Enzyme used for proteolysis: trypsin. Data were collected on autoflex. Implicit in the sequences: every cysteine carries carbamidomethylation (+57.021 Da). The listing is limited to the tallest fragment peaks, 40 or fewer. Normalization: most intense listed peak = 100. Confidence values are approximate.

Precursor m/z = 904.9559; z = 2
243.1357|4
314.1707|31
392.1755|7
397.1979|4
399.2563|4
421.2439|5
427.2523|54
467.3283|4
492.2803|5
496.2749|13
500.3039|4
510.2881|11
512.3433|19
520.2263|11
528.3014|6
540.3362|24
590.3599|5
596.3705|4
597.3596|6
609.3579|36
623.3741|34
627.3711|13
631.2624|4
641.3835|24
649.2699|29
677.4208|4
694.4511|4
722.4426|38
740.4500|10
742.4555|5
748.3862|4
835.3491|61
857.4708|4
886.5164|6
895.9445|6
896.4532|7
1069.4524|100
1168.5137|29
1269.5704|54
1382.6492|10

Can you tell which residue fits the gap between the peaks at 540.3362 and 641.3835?
The spacing of 101.0473 matches threonine (T), whose residue mass is 101.0477.

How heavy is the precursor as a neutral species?
1807.897 Da, calculated as (m/z − 1.00728) × 2.

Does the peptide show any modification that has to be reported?
None to report.

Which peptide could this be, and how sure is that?
ALELLTVYAWEQGCR (prob. 0.99)

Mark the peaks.
b3 314.1707
y3 392.1755
a4 399.2563
b4 427.2523
a5 512.3433
y4 520.2263
b5 540.3362
b6-H2O 623.3741
y5-H2O 631.2624
b6 641.3835
y5 649.2699
b7-H2O 722.4426
b7 740.4500
y6 835.3491
precursor-H2O++ 895.9445
precursor-NH3++ 896.4532
y8 1069.4524
y9 1168.5137
y10 1269.5704
y11 1382.6492

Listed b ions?
b3, b4, b5, b6 and b7.

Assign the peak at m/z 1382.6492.
The ion y11 gives the peak at m/z 1382.6492; it corresponds to the last 11 residues (LTVYAWEQGCR), charge 1+.